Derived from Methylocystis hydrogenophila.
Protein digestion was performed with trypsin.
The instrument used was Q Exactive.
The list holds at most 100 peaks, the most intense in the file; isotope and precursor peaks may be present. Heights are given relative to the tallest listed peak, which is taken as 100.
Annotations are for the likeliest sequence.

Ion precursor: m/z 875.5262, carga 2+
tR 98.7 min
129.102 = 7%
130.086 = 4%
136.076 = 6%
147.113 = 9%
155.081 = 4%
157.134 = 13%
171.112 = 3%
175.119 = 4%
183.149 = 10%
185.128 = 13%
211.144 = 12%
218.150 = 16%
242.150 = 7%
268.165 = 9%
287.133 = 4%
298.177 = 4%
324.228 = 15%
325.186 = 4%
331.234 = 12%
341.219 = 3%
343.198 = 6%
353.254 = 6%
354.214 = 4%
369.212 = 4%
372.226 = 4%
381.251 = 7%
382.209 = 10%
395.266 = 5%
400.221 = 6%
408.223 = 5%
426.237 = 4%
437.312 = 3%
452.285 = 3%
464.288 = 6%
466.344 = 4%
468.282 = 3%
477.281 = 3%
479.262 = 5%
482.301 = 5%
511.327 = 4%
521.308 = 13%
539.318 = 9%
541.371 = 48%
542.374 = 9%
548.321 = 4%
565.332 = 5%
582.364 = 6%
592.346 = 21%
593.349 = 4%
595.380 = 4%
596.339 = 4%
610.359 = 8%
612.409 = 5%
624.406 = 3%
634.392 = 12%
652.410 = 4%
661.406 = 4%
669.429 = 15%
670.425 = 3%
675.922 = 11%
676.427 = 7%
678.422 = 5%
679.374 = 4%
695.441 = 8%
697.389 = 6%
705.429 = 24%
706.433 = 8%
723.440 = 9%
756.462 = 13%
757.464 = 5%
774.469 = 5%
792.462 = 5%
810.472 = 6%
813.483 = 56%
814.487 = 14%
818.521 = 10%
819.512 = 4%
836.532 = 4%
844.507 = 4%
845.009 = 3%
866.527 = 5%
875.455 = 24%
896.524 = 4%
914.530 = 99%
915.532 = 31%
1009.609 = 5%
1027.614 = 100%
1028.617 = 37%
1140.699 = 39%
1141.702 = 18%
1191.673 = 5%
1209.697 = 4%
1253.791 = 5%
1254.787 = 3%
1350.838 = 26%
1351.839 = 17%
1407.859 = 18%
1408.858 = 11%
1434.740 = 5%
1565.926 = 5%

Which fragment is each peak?
147.113 is y1 +K | 218.150 is y2 +A | 331.234 is y3 +L | 541.371 is y5 +PL | 612.409 is y6 +A | 669.429 is y7 +G | 756.462 is y8 +S | 813.483 is y9 +G | 914.530 is y10 +T | 1027.614 is y11 +L | 1140.699 is y12 +L | 1253.791 is y13 +L | 1350.838 is y14 +P | 675.922 is y14^2 | 1407.859 is y15 +G | 1565.926 is y17 +GT | 185.128 is b2 +AL | 242.150 is b3 +G | 343.198 is b4 +T | 400.221 is b5 +G | 610.359 is b7 +PL | 723.440 is b8 +L | 836.532 is b9 +L | 129.102 is y1-18 | 130.086 is y1-17 | 595.380 is y6-17 | 896.524 is y10-18 | 1009.609 is y11-18 | 774.469 is y17-18^2 | 325.186 is b4-18 | 382.209 is b5-18 | 479.262 is b6-18 | 592.346 is b7-18 | 705.429 is b8-18 | 818.521 is b9-18 | 1191.673 is b14-18 | 157.134 is a2 | 372.226 is a5 | 582.364 is a7 | 695.441 is a8 | 866.527 is p-18^2 | 155.081 is int(GP) | 171.112 is int(LG) | 183.149 is int(PL-28) | 211.144 is int(PL) | 268.165 is int(GPL) | 324.228 is int(PLL) | 369.212 is int(TGPL) | 381.251 is int(GPLL) | 395.266 is int(APLL) | 437.312 is int(PLLL) | 542.374 is y5+i | 593.349 is b7-18+i | 676.427 is y14^2+i | 706.433 is b8-18+i | 757.464 is y8+i | 814.487 is y9+i | 915.532 is y10+i | 1028.617 is y11+i | 1141.702 is y12+i | 1254.787 is y13+i | 1351.839 is y14+i | 1408.858 is y15+i

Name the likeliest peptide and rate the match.
ALGTGPLLLTGSGAPLLAK
Confidence in the match: 99%
Alternatives: nothing close

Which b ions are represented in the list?
b2, b3, b4, b5, b7, b8 and b9.